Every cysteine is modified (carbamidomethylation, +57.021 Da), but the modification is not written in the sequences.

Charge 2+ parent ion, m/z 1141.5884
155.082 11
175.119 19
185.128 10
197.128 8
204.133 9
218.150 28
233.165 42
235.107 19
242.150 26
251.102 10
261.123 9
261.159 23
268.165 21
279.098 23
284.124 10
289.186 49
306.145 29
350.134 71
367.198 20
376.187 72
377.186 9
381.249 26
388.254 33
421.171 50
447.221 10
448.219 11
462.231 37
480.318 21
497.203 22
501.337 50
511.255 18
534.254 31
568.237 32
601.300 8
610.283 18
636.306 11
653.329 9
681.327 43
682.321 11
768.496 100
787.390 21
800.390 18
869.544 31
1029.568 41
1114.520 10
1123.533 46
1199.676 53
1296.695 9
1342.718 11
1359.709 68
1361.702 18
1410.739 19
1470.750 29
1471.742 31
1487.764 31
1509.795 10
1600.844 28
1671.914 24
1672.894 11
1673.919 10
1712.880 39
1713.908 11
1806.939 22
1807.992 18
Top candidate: FIDYAALQCGICTPGILVAAK at M+1 [90%]
Modifications: only the fixed ones; Formula: C103H165N25O29S2; Theoretical neutral mass: 2280.1646 Da; Intensity explained: 66%; Backbone bonds with an ion: 14 of 20; Measured neutral mass: 2281.162 Da (M+1 peak); Order not shown by the fragments: F1-I2, Y4-A5, G10-I11, P14-I16, A20-K21
Matched peaks:
155.082  PG internal
185.128  AL internal
218.150  y2
233.165  a2
235.107  YA internal
242.150  LQ internal
251.102  DY-28 internal
261.159  b2
268.165  PGI internal
279.098  DY internal
289.186  y3
306.145  YAA internal
350.134  DYA internal
376.187  b3
381.249  PGIL internal
388.254  y4
421.171  DYAA internal
480.318  PGILV internal
501.337  y5
610.283  b5
653.329  a6
681.327  b6
768.496  y8
869.544  y9
1029.568  y10
1199.676  y12
1359.709  y13
1470.750  y14-17
1471.742  y14-17 M+1
1487.764  y14
1600.844  y15

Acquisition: Species listed for the study: Alteromonas macleodii and Ruegeria pomeroyi DSS-3. Sample details: strain: DSS-3; material: cells; medium: acetate. The protease here was trypsin. The data come from Orbitrap Fusion.